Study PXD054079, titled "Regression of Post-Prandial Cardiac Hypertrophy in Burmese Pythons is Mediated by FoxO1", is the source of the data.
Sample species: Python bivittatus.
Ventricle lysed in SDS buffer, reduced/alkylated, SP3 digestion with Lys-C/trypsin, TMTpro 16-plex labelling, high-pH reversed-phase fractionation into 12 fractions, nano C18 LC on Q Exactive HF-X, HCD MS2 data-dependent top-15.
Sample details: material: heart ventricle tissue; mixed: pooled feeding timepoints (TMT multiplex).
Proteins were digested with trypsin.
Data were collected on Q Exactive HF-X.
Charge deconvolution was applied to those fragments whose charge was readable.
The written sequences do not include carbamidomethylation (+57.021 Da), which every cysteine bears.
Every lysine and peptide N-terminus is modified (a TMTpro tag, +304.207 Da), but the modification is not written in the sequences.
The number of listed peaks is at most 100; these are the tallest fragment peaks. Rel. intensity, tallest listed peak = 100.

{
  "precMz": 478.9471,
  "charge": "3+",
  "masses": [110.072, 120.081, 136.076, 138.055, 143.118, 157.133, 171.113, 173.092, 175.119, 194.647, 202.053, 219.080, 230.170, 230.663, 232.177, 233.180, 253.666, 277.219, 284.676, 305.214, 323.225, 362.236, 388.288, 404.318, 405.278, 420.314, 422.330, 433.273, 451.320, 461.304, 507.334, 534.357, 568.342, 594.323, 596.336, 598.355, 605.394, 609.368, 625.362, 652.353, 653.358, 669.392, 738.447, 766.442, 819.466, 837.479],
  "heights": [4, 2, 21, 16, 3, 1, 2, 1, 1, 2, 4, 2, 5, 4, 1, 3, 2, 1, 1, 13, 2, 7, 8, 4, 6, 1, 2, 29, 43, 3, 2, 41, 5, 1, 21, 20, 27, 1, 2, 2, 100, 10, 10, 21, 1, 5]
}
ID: GAYGLAM(ox)K (very strong, 99%)
Elemental formula: C52[13C]14H109N11[15N]4O17S; Mass error: -0.2 ppm; Share of listed intensity explained: 84%; Cleavages seen: 7 of 7
Annotated peaks: 136.076 immonium Y; 143.118 internal GL-CO; 171.113 internal GL; 219.080 internal AM(ox); 305.214 intact tag; 362.236 b1+; 405.278 a2+; 433.273 b2+; 451.320 y1+; 534.357 y2-CH4SO+; 568.342 a3+; 596.336 b3+; 598.355 y2+; 605.394 y3-CH4SO+; 625.362 a4+; 653.358 b4+; 669.392 y3+; 738.447 a5+; 766.442 b5+; 819.466 b6-H2O+; 837.479 b6+